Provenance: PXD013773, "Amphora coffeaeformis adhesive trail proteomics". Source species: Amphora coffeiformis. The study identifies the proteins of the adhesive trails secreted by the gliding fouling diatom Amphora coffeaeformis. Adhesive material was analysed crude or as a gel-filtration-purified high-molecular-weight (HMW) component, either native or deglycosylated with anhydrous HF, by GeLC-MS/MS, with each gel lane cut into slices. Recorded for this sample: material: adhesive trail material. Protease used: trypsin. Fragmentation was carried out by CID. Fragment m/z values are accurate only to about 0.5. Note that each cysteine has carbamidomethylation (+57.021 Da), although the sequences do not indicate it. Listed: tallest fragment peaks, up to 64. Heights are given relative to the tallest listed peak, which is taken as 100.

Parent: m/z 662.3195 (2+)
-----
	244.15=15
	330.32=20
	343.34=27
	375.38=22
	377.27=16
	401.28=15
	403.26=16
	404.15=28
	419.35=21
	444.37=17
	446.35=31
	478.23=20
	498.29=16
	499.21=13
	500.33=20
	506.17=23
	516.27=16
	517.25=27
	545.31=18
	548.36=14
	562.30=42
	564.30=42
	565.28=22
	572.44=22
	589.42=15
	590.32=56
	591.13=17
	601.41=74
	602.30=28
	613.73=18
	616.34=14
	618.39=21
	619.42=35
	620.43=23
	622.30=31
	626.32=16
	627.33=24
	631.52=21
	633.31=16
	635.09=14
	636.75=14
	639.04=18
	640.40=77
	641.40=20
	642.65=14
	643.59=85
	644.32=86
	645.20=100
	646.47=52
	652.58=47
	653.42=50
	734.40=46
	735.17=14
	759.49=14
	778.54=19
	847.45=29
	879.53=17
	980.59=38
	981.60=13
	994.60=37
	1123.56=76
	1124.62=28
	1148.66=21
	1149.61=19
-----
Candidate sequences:
- SIEFLDIEDDK 0.99
PTMs: none
Chemical formula: C58H90N12O23
Calculated monoisotopic mass: 1322.6242 Da
Mass error: +0.2 ppm
Bonds covered: 7 of 10
Protein: VWFD domain-containing protein (A0A516EZ38)
Species: Amphora coffeiformis
Cleavage: one end was not made by the enzyme
Annotated peaks: 244.15 = y(2)-H2O+, 330.32 = b(3)+, 377.27 = y(3)+, 506.17 = y(4)+, 562.30 = y(9)++, 572.44 = b(5)-H2O+, 590.32 = b(5)+, 591.13 = b(5)+ isotope, 619.42 = y(5)+, 653.42 = parent-H2O++, 734.40 = y(6)+, 847.45 = y(7)+, 994.60 = y(8)+, 1123.56 = y(9)+, 1124.62 = y(9)+ isotope